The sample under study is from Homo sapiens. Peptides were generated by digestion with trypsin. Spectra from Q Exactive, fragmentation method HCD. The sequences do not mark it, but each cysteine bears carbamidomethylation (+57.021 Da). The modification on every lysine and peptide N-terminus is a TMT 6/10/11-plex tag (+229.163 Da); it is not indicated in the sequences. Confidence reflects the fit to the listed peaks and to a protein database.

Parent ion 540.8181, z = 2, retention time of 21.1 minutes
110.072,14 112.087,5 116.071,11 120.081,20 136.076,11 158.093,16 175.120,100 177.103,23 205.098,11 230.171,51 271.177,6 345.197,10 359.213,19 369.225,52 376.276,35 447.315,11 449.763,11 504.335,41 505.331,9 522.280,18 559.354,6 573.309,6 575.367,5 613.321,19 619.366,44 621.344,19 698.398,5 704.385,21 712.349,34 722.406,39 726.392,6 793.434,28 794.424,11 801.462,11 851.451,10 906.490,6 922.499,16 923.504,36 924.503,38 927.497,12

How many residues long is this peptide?
A total of 7 residues.

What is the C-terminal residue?
Arginine, i.e. R.

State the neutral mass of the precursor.
1079.622 Da, which is the difference m/z − 1.00728 multiplied by 2.

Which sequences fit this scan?
1. EYVTAIR (99%)

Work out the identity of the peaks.
175.120: y1+, 559.354: y5+, 359.213: b1+, 522.280: b2+, 621.344: b3+, 722.406: b4+, 793.434: b5+, 158.093: y1-NH3+, 271.177: y2-NH3+, 704.385: b4-H2O+, 112.087: R-NH3 immonium, 136.076: Y immonium, 230.171: cleaved tag